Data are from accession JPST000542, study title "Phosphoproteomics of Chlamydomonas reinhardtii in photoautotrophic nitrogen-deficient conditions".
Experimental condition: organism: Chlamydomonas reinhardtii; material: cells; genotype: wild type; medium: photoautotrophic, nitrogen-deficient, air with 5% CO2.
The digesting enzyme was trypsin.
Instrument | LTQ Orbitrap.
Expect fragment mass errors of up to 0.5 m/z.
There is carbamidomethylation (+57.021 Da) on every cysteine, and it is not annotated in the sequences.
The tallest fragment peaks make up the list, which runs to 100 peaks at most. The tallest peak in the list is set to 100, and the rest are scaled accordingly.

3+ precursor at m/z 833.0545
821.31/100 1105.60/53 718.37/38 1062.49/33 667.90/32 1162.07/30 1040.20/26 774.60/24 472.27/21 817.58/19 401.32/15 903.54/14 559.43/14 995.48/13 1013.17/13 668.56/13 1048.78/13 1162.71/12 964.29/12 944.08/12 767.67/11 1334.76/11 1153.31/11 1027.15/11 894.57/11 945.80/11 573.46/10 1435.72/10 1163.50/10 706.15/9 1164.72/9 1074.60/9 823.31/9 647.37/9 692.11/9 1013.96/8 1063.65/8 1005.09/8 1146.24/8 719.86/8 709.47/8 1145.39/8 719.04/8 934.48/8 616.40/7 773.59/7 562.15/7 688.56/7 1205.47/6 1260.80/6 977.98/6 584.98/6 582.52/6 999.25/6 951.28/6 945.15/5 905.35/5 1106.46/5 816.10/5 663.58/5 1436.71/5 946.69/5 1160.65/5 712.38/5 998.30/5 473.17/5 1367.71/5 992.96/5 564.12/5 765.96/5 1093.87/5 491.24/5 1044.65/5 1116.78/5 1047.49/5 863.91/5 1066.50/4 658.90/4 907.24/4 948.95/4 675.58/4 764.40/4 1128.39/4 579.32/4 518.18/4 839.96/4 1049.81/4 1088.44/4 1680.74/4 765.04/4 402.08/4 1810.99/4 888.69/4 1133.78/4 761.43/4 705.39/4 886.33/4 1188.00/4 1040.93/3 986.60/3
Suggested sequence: QPS(+79.97)DALELQTPYEGAEESAILR
Chance of being right: 99%
Alternative assignments: none found
Mods: phosphorylation on S3
Formula: C104H166N27O42P
Calculated monoisotopic mass: 2496.1421 Da
Matched intensity: 54%
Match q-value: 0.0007
Measured neutral mass: 2496.142 Da
Order not shown by the fragments: Q1-D4, P11-Y12, E13-A15
Fragment matches:
401.32,y3
472.27,y4
559.43,y5
688.56,y6
817.58,y7
1074.60,y10
1334.76,y12
667.90,y12++
1435.72,y13
718.37,y13++
903.54,y16++
995.48,y18++
579.32,b5
821.31,b7
934.48,b8
1062.49,b9
712.38,b12++
1680.74,b15
1048.78,b19++
1105.60,b20++
1162.07,b21++
894.57,y16-H2O++
491.24,b4-NH3
562.15,b5-NH3
663.58,b12-H3PO4++
1040.20,b19-H2O++
1153.31,b21-H2O++
473.17,y4 13C
1063.65,b9 13C
1436.71,y13 13C